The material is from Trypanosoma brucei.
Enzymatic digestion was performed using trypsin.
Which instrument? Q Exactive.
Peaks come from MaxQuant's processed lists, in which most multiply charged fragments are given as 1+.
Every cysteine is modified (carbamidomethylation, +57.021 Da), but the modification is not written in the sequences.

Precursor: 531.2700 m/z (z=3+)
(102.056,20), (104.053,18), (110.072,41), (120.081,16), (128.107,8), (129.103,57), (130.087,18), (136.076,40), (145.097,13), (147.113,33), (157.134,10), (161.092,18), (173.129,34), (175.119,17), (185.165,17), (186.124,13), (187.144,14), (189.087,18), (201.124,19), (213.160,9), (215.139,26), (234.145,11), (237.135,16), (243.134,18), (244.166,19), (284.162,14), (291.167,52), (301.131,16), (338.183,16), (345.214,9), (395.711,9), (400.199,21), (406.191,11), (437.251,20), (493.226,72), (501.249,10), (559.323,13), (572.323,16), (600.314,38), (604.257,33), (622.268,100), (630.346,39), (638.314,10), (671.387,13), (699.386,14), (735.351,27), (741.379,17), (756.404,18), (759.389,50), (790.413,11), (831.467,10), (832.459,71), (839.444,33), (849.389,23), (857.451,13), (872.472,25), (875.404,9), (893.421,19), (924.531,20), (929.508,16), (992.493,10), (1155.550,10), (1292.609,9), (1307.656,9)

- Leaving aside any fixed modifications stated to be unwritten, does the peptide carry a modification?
  No, none to report.

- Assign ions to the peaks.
  102.056 [imm E], 110.072 [imm H], 129.103 [y1-H2O], 130.087 [y1-NH3], 136.076 [imm Y], 147.113 [y1], 173.129 [a2], 187.144 [int TL-CO], 201.124 [b2], 215.139 [int TL], 234.145 [y2], 237.135 [int VH], 243.134 [int LE], 291.167 [y3], 301.131 [int HY], 338.183 [int TVH], 400.199 [int VHY], 406.191 [y4], 437.251 [b4], 493.226 [y5], 501.249 [int TVHY], 572.323 [a5], 600.314 [b5], 604.257 [y6-H2O], 622.268 [y6], 671.387 [a6], 699.386 [b6], 735.351 [y7], 756.404 [b7], 839.444 [b8-H2O], 857.451 [b8], 875.404 [y9-H2O], 893.421 [y9], 992.493 [y10], 1155.550 [y11], 1292.609 [y12]

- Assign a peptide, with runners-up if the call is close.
  VTVHYVGTLESDGSK
Confidence in the match: 0.99